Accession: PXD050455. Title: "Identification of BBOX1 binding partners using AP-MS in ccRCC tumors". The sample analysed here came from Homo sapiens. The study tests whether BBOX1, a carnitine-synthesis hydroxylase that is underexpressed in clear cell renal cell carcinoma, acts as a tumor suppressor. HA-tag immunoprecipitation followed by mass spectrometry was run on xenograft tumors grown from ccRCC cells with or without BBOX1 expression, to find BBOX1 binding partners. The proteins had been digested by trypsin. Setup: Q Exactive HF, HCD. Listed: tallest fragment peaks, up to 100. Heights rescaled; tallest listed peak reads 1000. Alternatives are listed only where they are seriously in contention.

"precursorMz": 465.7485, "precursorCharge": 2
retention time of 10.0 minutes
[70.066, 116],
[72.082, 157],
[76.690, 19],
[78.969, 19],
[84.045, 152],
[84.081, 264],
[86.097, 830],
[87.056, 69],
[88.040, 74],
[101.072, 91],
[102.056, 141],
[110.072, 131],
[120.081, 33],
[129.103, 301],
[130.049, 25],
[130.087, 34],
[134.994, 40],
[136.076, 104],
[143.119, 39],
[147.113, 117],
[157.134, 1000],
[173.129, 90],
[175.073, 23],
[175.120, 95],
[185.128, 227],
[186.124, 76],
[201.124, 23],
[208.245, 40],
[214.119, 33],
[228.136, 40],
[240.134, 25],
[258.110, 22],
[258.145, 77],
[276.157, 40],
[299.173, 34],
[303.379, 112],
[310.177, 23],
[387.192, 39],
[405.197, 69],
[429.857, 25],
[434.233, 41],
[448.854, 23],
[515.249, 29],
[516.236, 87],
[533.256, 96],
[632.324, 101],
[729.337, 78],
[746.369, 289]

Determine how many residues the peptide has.
The peptide is 8 residues long.

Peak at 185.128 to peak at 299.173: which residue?
Observed difference: 114.045. Matching residue: asparagine (N). Residue mass: 114.043.

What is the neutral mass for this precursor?
929.482 Da; that is (m/z − 1.00728) times 2.

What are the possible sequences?
AINVQEEK (0.99)

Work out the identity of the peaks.
mz,ion
157.134,a2
86.097,imm. L/I
129.103,y1-H2O
746.369,y6
84.081,imm. K-NH3
185.128,b2
72.082,imm. V
84.045,imm. E-H2O
102.056,imm. E
147.113,y1
632.324,y5
533.256,y4
101.072,imm. Q
516.236,y4-NH3
729.337,y6-NH3
258.145,y2-H2O
186.124,NV-CO internal
87.056,imm. N
405.197,y3
276.157,y2
228.136,IN internal
387.192,y3-H2O
299.173,b3
130.087,y1-NH3
214.119,NV internal
515.249,y4-H2O
258.110,QE internal

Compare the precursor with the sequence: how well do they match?
m/z (calc) = 465.7482; error = +0.7 ppm.

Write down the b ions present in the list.
b2 and b3.

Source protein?
Spectrin alpha chain, non-erythrocytic 1 (SPTAN1, Q13813), residues 1493 to 1500.

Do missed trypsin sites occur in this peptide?
None.